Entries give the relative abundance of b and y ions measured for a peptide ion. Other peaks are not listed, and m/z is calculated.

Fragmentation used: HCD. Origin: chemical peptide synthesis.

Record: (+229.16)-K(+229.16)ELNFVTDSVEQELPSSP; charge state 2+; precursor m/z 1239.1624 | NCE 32
116.071	4	y1+
203.103	10	y2+
290.135	4	y3+
387.187	29	y4+
500.271	3	y5+
587.428	4	b1+
716.471	3	b2+
746.924	17	b9++
796.458	16	b10++
829.555	4	b3+
860.980	37	b11++
925.009	40	b12++
943.598	5	b4+
989.530	100	b13++
1046.072	39	b14++
1090.666	4	b5+
1181.631	3	b17++
1189.734	8	b6+
1290.782	4	b7+
1405.809	8	b8+
1591.910	4	b10+
1720.952	4	b11+
1978.053	3	b13+

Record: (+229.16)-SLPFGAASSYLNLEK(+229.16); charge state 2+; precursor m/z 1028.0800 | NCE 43
317.202	100	b1+
376.276	29	y1+
430.286	46	b2+
505.318	14	y2+
527.339	3	b3+
618.402	11	y3+
674.407	6	b4+
731.429	12	b5+
732.445	14	y4+
802.466	10	b6+
845.529	7	y5+
873.503	5	b7+
960.535	3	b8+
1047.567	3	b9+
1095.625	3	y7+
1182.657	4	y8+
1210.631	2	b10+
1253.694	1	y9+
1324.731	1	y10+
1381.752	2	y11+

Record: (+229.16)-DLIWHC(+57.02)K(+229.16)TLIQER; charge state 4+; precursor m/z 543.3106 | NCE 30
175.119	15	y1+
345.197	12	b1+
432.220	5	y3+
447.755	15	b5++
458.281	19	b2+
471.269	18	b7+++
471.933	39	y9+++
504.951	12	b8+++
533.959	10	y10+++
545.304	13	y4+
558.851	32	y7++
571.365	50	b3+
580.341	6	b10+++
609.348	5	y12+++
623.027	5	b11+++
638.866	100	y8++
658.388	6	y5+
666.041	12	b12+++
707.395	52	y9++
757.445	22	b4+
759.436	11	y6+
800.435	9	y10++

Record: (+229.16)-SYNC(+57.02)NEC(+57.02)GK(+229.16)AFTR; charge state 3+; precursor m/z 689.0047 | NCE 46
175.119	100	y1+
276.167	16	y2+
317.202	84	b1+
423.235	16	y3+
454.779	4	y6++
480.266	59	b2+
494.272	22	y4+
534.795	11	y7++
594.308	58	b3+
599.316	3	y8++
656.337	4	y9++
754.339	18	b4+
786.371	6	b9++
868.382	13	b5+
908.552	5	y6+
997.425	7	b6+
1068.582	6	y7+
1197.625	2	y8+
1214.477	7	b8+
1311.668	3	y9+

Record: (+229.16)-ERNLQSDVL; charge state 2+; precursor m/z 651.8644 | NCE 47
132.102	14	y1+
231.170	8	y2+
359.213	22	b1+
371.724	11	b4++
435.753	26	b5++
479.269	16	b6++
515.314	11	b2+
536.783	100	b7++
586.317	3	b8++
629.357	9	b3+
742.441	12	b4+
870.500	4	b5+
944.516	3	y8+
957.531	3	b6+
1072.558	13	b7+

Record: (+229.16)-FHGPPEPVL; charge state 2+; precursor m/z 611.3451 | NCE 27
231.170	5	y2+
328.223	92	y3+
334.690	18	b4++
377.239	7	b1+
383.216	2	b5++
423.229	1	y8++
447.737	77	b6++
457.266	1	y4+
496.264	100	b7++
514.298	29	b2+
545.798	100	b8++
554.318	5	y5+
571.319	34	b3+
651.371	12	y6+
668.372	8	b4+
708.393	5	y7+
894.467	60	b6+

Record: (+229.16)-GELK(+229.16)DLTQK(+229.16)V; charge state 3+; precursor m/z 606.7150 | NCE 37
287.192	4	b1+
416.234	11	b2+
443.792	9	b4++
475.344	15	y2+
501.305	100	b5++
529.318	9	b3+
557.847	19	b6++
603.403	13	y3+
608.371	11	b7++
645.413	9	y7++
672.400	11	b8++
701.955	15	y8++
704.450	19	y4+
817.534	34	y5+
932.561	9	y6+
1001.603	4	b5+

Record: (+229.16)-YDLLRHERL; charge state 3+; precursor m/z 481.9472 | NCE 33
132.102	9	y1+
277.656	10	y4++
288.203	16	y2+
393.234	4	b1+
412.248	44	y6++
417.246	14	y3+
445.768	23	b5++
468.791	100	y7++
508.260	100	b2+
514.298	13	b6++
526.304	4	y8++
554.305	19	y4+
578.819	26	b7++
621.345	19	b3+
734.429	8	b4+

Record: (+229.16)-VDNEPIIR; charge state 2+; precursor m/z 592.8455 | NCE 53
175.119	100	y1+
288.203	14	y2+
329.239	48	b1+
401.287	4	y3+
444.266	88	b2+
498.340	56	y4+
558.308	53	b3+
627.382	2	y5+
687.351	36	b4+
741.425	22	y6+
784.404	5	b5+
856.452	5	y7+

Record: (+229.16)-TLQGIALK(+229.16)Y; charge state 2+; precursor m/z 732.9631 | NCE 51
331.218	100	b1+
444.302	43	b2+
539.339	15	y2+
572.361	47	b3+
629.382	55	b4+
652.423	5	y3+
723.460	5	y4+
742.466	16	b5+
813.503	6	b6+
893.566	1	y6+

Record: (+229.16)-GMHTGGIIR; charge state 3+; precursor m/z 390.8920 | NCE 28
175.119	23	y1+
278.149	46	b3++
287.192	12	b1+
288.203	8	y2+
308.692	4	y6++
328.673	21	b4++
357.184	5	b5++
385.694	16	b6++
401.287	5	y3+
418.232	100	b2+
442.237	4	b7++
442.742	2	y8++
458.309	28	y4+
498.779	5	b8++
515.330	97	y5+
555.291	25	b3+
616.378	55	y6+
753.437	2	y7+

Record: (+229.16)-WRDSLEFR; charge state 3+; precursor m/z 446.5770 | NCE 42
175.119	72	y1+
286.679	11	b2++
322.187	100	y2+
344.192	37	b3++
387.708	27	b4++
416.250	18	b1+
444.250	11	b5++
451.230	31	y3+
461.741	3	y7++
508.772	15	b6++
564.314	11	y4+
572.351	2	b2+
582.306	4	b7++
651.346	20	y5+
687.378	1	b3+
766.373	11	y6+
774.410	1	b4+
887.494	1	b5+
1016.536	1	b6+

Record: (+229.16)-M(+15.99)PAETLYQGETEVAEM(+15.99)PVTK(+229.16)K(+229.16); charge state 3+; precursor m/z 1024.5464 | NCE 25
377.206	100	b1+
515.855	50	y5++
1030.703	100	y5+
1348.217	50	y20++

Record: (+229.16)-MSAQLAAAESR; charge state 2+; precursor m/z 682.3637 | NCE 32
175.119	28	y1+
262.151	100	y2+
361.211	34	b1+
391.194	3	y3+
448.243	18	b2+
462.231	5	y4+
519.280	16	b3+
533.268	9	y5+
604.305	16	y6+
647.338	46	b4+
717.389	13	y7+
760.422	32	b5+
831.460	33	b6+
845.448	12	y8+
902.497	27	b7+
916.485	14	y9+
973.534	21	b8+
1003.517	45	y10+
1102.576	34	b9+
1189.608	9	b10+